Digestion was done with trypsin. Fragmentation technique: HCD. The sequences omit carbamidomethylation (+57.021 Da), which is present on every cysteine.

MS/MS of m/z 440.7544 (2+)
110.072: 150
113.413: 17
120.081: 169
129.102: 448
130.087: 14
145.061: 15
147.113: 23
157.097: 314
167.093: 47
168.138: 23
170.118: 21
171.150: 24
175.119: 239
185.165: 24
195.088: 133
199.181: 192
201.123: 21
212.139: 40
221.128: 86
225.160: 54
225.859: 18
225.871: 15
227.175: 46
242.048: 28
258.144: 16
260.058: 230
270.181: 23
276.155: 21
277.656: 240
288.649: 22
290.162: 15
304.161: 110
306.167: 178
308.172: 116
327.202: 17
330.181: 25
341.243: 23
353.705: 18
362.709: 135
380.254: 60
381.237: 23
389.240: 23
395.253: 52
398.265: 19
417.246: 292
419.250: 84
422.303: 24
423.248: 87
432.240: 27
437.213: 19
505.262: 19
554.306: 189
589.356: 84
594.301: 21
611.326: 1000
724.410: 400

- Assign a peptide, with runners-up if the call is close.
  [Carbamyl]-LIGHLER
Reliability: fairly high
Alternatives: nothing close

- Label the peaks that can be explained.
  110.07 = imm. H, 129.10 = a_1, 157.10 = b_1, 167.09 = int. GH-CO, 175.12 = y_1, 195.09 = int. GH, 270.18 = b_2, 277.66 = y_4²⁺, 304.16 = y_2, 306.17 = y_5²⁺, 308.17 = int. IGH, 327.20 = b_3, 362.71 = y_6²⁺, 417.25 = y_3, 432.24 = parent-NH3²⁺, 437.21 = int. GHLE, 554.31 = y_4, 594.30 = y_5-NH3, 611.33 = y_5, 724.41 = y_6